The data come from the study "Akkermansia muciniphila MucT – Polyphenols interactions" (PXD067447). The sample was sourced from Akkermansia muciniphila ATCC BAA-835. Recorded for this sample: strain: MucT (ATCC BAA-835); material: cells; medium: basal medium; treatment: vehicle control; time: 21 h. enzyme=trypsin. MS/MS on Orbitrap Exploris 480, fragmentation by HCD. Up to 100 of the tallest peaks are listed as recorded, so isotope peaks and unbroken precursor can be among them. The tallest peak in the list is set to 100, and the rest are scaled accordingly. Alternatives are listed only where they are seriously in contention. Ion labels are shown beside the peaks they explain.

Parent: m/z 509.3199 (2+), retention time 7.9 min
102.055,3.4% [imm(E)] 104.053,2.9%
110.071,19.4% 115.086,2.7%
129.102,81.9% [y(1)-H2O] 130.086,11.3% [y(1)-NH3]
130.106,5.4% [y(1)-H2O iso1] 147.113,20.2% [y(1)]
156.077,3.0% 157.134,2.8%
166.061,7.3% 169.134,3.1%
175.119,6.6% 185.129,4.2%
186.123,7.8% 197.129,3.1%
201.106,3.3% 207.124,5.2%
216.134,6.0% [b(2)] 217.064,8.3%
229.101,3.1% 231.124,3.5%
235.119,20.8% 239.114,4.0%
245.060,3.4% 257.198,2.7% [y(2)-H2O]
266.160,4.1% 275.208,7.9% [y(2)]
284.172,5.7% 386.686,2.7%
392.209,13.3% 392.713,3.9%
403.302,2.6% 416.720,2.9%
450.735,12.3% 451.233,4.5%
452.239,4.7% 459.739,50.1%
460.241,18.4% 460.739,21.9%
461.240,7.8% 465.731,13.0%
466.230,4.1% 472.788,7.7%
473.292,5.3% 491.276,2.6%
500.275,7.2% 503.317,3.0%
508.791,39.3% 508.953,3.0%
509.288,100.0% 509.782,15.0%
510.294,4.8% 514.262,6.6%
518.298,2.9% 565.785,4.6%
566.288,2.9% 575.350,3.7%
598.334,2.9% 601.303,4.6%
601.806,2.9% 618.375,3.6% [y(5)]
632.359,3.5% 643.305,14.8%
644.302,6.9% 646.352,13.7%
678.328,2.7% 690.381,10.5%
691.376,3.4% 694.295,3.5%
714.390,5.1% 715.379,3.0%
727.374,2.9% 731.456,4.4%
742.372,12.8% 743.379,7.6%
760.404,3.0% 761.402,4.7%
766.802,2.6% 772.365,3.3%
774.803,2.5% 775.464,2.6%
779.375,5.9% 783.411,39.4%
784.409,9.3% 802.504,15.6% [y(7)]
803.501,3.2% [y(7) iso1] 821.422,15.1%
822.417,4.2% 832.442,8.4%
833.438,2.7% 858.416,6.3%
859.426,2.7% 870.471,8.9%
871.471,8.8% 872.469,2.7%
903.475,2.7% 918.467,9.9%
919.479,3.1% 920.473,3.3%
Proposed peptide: SKAIELTKK
Probability: 0.90
Mods: none | Elemental formula: C45H84N12O14 | Precursor error: +2.2 ppm | Intensity explained: 18% | Bond coverage: 4 of 8 | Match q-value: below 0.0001 | Source protein: Xylose isomerase domain protein TIM barrel (Amuc_0254, B2UME8) | Protein positions: 88-96 | Protein's organism: Akkermansia muciniphila | Precursor neutral mass: 1016.625 Da | Order taken from the database: S1-K2, A3-I4, E5-T7